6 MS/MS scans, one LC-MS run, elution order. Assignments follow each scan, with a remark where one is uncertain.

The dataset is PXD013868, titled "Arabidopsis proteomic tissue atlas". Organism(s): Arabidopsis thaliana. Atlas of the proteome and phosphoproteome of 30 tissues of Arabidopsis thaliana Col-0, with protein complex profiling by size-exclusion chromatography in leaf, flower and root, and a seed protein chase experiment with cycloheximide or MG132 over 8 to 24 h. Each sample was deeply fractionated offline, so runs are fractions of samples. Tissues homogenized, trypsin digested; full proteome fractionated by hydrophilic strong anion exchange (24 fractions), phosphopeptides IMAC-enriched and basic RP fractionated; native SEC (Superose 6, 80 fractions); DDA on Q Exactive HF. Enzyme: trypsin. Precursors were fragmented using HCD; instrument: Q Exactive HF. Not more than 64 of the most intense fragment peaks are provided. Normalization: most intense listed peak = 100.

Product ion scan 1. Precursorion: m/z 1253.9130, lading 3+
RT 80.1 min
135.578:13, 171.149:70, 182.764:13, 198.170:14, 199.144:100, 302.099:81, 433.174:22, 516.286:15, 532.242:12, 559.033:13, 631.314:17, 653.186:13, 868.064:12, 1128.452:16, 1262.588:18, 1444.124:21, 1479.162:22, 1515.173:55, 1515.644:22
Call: VVIGM(ox)DVAASEFYSEDKTYDLNFKEENNN(deam)GSQK selected as M+1, probability 0.25; VVIGM(ox)DVAASEFYSEDKTYDLNFKEENNNGSQK selected as M+2, probability 0.15; VVIGM(ox)DVAASEFYSEDKTYDLN(deam)FKEENNNGSQK selected as M+1, probability 0.05; VVIGM(ox)DVAASEFYSEDKTYDLNFKEEN(deam)NNGSQK selected as M+1, probability 0.05
The extra dalton could be deamidation or an isotope peak.
Measured neutral mass: 3758.717 Da (M+1 peak)
Assignments (best match): 171.149 is a2 | 199.144 is b2 | 433.174 is int IGM(ox)D | 516.286 is b5 | 631.314 is b6 | 1444.124 is y24 2+ | 1515.173 is y26 2+

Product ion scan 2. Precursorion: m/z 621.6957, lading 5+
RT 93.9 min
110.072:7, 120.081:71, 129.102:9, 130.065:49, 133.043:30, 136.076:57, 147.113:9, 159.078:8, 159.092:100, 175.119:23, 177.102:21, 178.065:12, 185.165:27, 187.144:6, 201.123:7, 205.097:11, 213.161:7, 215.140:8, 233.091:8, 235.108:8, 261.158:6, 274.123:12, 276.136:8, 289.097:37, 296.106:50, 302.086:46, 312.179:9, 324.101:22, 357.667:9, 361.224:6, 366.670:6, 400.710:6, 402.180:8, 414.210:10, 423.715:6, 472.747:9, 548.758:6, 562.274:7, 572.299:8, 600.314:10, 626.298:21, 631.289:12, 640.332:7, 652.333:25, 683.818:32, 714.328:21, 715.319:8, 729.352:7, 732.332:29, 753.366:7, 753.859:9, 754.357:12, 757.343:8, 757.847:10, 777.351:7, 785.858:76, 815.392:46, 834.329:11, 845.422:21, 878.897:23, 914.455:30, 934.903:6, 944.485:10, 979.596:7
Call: C(cam)KDVGATLVIC(cam)QWGFDDEANHLLM(ox)HR selected as M+3, probability 0.90
Formula: C133H205N39O41S3; Measured neutral mass: 3103.442 Da (M+3 peak)
Assignments: 110.072 is imm. H | 120.081 is imm. F | 133.043 is a1 | 159.092 is imm. W | 175.119 is y1 | 177.102 is int GF-CO | 185.165 is int LV-CO | 187.144 is int TL-CO | 205.097 is int GF | 213.161 is int LV | 215.140 is int TL | 274.123 is int IC(cam) | 289.097 is int C(cam)Q | 312.179 is y2 | 357.667 is b7-H2O 2+ | 366.670 is b7 2+ | 402.180 is int IC(cam)Q | 414.210 is b8-H2O 2+ | 472.747 is b9 2+ | 572.299 is y4 | 626.298 is y10 2+ | 631.289 is b6 | 683.818 is y11 2+ | 714.328 is b7-H2O | 715.319 is b7-NH3 | 732.332 is b7 | 753.859 is y13-CH4SO 2+ | 754.357 is y13-CH4SO 2+ 13C | 757.343 is y12 2+ | 757.847 is y12 2+ 13C | 777.351 is y13-NH3 2+ | 785.858 is y13 2+ | 845.422 is b8 | 878.897 is y14 2+ | 944.485 is b9

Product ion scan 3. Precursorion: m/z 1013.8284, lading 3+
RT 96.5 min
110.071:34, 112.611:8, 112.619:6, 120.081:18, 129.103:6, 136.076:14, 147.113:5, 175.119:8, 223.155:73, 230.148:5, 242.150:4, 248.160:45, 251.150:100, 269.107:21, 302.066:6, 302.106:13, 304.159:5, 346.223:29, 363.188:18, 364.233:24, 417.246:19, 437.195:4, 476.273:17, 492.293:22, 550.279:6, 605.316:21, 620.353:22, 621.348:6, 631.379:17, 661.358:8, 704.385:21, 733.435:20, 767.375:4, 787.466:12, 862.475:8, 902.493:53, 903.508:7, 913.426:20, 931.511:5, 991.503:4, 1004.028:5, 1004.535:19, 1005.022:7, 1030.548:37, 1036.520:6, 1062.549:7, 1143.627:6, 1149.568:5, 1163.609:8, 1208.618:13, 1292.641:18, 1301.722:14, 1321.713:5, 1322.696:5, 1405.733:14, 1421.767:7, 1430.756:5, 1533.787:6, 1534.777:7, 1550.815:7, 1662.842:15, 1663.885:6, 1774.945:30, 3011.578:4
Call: MHPALSEFPSNSFYEGTLQN(deam)GVTIIER selected as M+1, probability 0.90
Formula: C135H204N34O44S; Organism: Arabidopsis thaliana; Measured neutral mass: 3038.463 Da (M+1 peak)
Assignments: 110.071 is imm. H | 120.081 is imm. F | 136.076 is imm. Y | 175.119 is y1 | 269.107 is b2 | 304.159 is y2 | 417.246 is y3 | 437.195 is b4 | 550.279 is b5 | 631.379 is y5 | 787.466 is y7 | 902.493 is y8 | 913.426 is b8 | 1030.548 is y9 | 1143.627 is y10 | 1292.641 is y23-H2O 2+ | 1301.722 is y12 | 1430.756 is y13

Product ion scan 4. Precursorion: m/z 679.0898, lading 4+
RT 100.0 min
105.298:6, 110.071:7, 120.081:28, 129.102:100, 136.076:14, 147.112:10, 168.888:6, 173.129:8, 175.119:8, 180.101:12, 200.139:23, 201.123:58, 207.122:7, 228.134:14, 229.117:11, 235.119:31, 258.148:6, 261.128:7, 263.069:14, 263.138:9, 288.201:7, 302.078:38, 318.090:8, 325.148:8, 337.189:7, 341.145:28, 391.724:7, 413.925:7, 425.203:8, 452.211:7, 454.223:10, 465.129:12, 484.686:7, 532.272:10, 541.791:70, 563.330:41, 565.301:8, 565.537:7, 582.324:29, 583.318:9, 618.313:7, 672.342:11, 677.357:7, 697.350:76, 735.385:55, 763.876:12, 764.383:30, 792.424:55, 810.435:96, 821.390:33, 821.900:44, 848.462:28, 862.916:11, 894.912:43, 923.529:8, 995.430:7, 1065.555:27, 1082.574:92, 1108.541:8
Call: DIKPENILM(ox)DSDLEPHIGDFGLAR selected as M+2, probability 0.99
Formula: C118H187N31O40S; Measured neutral mass: 2712.330 Da (M+2 peak)
Assignments: 110.071 is imm. H | 120.081 is imm. F | 175.119 is y1 | 200.139 is int NI-CO | 201.123 is a2 | 207.122 is int PH-CO | 228.134 is int NI | 229.117 is b2 | 235.119 is int PH | 261.128 is int LM(ox) | 263.069 is int M(ox)D | 318.090 is int DSD | 341.145 is int PEN | 465.129 is int M(ox)DSD | 541.791 is y10 2+ | 563.330 is y5 | 565.301 is b5-H2O | 672.342 is y18 3+ | 697.350 is b6 | 735.385 is y7 | 763.876 is y14 2+ | 764.383 is y14 2+ 13C | 792.424 is b7-H2O | 810.435 is b7 | 821.390 is y15 2+ | 848.462 is y8 | 862.916 is y16-CH4SO 2+ | 894.912 is y16 2+ | 923.529 is b8 | 1065.555 is y10-NH3 | 1082.574 is y10

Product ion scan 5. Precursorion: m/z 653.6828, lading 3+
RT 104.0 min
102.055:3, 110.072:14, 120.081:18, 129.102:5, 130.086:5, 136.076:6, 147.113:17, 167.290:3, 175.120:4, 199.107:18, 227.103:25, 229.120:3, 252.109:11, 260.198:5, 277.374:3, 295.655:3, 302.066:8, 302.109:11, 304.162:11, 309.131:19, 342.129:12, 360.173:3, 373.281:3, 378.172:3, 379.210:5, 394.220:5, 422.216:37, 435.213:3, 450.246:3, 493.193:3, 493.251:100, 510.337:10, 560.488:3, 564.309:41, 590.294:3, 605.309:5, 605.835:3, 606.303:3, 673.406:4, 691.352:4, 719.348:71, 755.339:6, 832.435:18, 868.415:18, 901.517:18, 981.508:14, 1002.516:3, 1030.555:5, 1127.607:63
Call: (carb)-AHGLAPEIPEDLYHLIK, probability 0.90
Formula: C90H139N23O26; Measured neutral mass: 1958.027 Da
Assignments: 102.055 is imm. E | 110.072 is imm. H | 129.102 is y1-H2O | 130.086 is y1-NH3 | 136.076 is imm. Y | 147.113 is y1 | 199.107 is int PE-CO | 227.103 is int PE | 229.120 is int DL | 252.109 is b2 | 260.198 is y2 | 295.655 is b6 2+ | 309.131 is b3 | 342.129 is int PED | 360.173 is b7 2+ | 373.281 is y3 | 379.210 is int HGLA | 394.220 is a4 | 422.216 is b4 | 493.251 is b5 | 510.337 is y4 | 564.309 is y9 2+ | 590.294 is b6 | 673.406 is y5 | 691.352 is a7 | 719.348 is b7 | 755.339 is int PEDLYH | 832.435 is b8 | 901.517 is y7 | 1030.555 is y8 | 1127.607 is y9

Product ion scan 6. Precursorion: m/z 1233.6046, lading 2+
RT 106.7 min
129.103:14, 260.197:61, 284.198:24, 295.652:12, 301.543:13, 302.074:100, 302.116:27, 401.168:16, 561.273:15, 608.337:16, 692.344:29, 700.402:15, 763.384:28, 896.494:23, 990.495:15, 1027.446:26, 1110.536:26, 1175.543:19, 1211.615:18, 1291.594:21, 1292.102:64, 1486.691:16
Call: AAEESPSDVKEIVEAFASTEDLK selected as M+1, probability 0.60
Measured neutral mass: 2465.195 Da (M+1 peak)
Assignments: 129.103 is y1-H2O | 260.197 is y2 | 401.168 is b4 | 692.344 is y6 | 763.384 is y7 | 1110.536 is y10